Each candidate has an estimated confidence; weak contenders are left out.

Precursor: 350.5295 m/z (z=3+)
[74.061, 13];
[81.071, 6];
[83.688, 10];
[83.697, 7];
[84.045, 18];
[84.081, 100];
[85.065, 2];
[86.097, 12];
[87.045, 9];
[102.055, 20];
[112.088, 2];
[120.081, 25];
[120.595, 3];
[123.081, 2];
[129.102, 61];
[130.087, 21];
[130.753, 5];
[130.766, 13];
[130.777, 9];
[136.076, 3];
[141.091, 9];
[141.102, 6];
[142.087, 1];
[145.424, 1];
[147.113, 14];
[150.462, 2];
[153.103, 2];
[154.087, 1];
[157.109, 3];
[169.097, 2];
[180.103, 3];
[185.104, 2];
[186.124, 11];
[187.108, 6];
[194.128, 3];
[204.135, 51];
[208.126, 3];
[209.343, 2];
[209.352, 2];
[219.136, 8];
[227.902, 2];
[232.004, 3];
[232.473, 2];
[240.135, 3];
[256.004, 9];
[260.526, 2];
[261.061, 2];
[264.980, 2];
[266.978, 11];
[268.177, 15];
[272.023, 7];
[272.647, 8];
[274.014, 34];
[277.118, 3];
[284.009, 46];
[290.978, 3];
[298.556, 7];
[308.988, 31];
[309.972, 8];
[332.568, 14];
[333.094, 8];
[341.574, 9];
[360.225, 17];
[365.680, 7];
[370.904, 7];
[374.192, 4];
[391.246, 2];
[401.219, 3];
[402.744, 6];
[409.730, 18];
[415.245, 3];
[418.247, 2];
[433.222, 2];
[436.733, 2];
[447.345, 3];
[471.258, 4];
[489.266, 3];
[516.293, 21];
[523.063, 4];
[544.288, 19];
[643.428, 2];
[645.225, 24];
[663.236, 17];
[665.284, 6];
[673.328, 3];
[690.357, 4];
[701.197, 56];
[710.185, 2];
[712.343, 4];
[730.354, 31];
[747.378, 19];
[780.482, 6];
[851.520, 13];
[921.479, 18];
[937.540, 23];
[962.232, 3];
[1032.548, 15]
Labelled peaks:
m/z 84.081: immonium K-NH3
m/z 129.102: y1-H2O
m/z 204.135: y2
m/z 730.354: b6-NH3
m/z 120.081: immonium F
m/z 130.087: y1-NH3
m/z 102.055: immonium E
m/z 544.288: b4-NH3
m/z 747.378: b6
m/z 921.479: y8
m/z 84.045: immonium E-H2O
m/z 360.225: y4
m/z 268.177: b2-NH3
m/z 147.113: y1
m/z 74.061: y1^2+
m/z 186.124: y2-H2O
m/z 272.647: b4-NH3^2+
m/z 365.680: b6-NH3^2+
m/z 187.108: y2-NH3
m/z 690.357: b5
m/z 374.192: b6^2+
m/z 471.258: y5-H2O
m/z 415.245: b3-NH3
m/z 673.328: b5-NH3
m/z 489.266: y5
m/z 208.126: b3-NH3^2+
m/z 112.088: immonium R-NH3
m/z 433.222: int RFE
Sequence: KRFEEGVGK, near certain, 99%
Formula: C46H76N14O14
Explained intensity: 47%
Organism: Homo sapiens
Precursor neutral mass: 1048.567 Da

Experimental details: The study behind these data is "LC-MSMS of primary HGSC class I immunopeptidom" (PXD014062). Taxonomy: Homo sapiens. Recorded for this sample: material: ovarian tumor tissue; clinical group: high-grade serous ovarian carcinoma; extract: MHC class I immunoprecipitated peptides (W6/32). Digestion: none; peptides measured without protease treatment. MS/MS acquired on Q Exactive HF.